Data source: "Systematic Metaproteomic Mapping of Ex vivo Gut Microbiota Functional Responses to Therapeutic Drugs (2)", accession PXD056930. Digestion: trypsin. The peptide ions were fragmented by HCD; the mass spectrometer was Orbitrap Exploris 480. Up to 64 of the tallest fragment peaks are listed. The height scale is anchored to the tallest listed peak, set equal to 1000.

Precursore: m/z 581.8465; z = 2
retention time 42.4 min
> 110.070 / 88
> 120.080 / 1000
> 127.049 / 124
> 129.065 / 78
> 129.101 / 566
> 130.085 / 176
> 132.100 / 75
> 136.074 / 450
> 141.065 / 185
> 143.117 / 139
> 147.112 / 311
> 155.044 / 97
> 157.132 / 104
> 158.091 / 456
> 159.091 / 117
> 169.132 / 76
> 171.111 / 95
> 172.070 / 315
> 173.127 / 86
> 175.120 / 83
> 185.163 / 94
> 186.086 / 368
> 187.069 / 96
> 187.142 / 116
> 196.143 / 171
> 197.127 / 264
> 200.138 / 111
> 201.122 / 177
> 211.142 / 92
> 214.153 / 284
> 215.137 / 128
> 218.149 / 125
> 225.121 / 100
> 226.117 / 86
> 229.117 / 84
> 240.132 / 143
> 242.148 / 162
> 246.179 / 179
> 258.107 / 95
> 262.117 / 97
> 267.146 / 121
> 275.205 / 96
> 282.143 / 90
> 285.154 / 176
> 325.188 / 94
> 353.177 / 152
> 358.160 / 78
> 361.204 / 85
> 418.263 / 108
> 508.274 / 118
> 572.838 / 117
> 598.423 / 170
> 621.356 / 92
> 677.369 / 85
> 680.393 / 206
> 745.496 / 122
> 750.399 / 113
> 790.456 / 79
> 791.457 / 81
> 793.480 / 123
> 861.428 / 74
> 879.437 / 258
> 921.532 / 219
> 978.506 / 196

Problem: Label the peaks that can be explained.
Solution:
mz,ion
129.10,y1-H2O
130.09,y1-NH3
136.07,imm Y
147.11,y1
200.14,y2-H2O
201.12,y2-NH3
214.15,a2
218.15,y2
225.12,b2-NH3
242.15,b2
282.14,b3-NH3
353.18,b4-NH3
418.26,y4
572.84,p-H2O²⁺
680.39,y6
793.48,y7
921.53,y9

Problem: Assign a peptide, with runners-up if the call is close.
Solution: QLGALVYSLAK (confidence 0.99)

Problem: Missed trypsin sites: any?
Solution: No, none.

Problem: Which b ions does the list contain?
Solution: b2.